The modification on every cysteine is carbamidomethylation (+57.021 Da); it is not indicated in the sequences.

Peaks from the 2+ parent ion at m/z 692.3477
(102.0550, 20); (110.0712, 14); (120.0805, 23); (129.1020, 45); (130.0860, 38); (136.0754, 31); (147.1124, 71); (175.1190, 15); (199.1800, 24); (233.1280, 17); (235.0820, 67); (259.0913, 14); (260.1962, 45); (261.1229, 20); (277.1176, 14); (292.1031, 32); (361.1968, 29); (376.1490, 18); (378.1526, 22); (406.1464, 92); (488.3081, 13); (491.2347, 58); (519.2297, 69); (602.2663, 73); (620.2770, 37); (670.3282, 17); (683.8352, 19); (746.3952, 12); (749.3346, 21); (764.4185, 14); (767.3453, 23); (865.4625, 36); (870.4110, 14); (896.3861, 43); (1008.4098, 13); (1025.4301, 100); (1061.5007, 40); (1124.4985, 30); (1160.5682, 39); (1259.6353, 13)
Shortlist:
#1 HN[-17.0265]GNITFEEVIK, probability 70%
Observed mass: 1382.681 Da
Ion assignments: 147.1124 y1 | 260.1962 y2 | 488.3081 y4 | 764.4185 y6 | 865.4625 y7 | 235.0820 b2 | 292.1031 b3 | 406.1464 b4 | 519.2297 b5 | 620.2770 b6 | 767.3453 b7 | 896.3861 b8 | 1025.4301 b9 | 1124.4985 b10 | 129.1020 y1-18 | 130.0860 y1-17 | 602.2663 b6-18 | 749.3346 b7-18 | 1008.4098 b9-17 | 378.1526 a4 | 491.2347 a5 | 683.8352 p-17^2+ | 259.0913 internal-EE | 277.1176 internal-FE | 102.0550 immonium E | 110.0712 immonium H | 120.0805 immonium F

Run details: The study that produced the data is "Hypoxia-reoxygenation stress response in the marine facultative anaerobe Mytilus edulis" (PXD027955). Sample source (organism): Mytilus edulis. The study tests how isolated mitochondria of the blue mussel respond to acute hypoxia-reoxygenation stress (10 min anoxia then 15 min reoxygenation) compared with normoxic controls. Enriched mitochondrial phosphoproteins were analysed by label-free LC-MS/MS in five biological replicates per condition. The sample: material: digestive gland mitochondria; extract: phosphoprotein enrichment; treatment: normoxic control. Protease used: trypsin. Spectrometer: Q Exactive.